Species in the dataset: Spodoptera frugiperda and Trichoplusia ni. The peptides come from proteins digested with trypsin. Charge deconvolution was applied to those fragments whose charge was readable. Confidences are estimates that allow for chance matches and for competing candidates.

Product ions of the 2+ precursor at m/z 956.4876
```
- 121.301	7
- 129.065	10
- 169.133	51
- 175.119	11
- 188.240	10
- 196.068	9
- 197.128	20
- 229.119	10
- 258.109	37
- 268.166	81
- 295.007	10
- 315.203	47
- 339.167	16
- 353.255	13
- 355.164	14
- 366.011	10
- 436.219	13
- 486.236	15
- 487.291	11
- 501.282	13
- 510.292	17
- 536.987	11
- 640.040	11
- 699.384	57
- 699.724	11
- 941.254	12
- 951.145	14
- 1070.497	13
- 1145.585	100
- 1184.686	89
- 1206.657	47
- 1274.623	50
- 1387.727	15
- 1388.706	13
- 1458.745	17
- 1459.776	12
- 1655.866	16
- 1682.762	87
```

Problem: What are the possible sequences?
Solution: EQPVAIEPAMFPTWPAK
Estimated confidence: very strong, 99%

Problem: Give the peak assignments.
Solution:
mz,ion
258.109,b2
268.166,int PVA
315.203,y3
355.164,b3
436.219,b4-H2O
501.282,y4
510.292,int PVAIE
699.384,y6
1145.585,y10
1274.623,y11
1458.745,y13

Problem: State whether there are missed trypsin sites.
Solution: No.

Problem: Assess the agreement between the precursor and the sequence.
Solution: Using the theoretical m/z of 956.4873, one obtains an error of +0.3 ppm.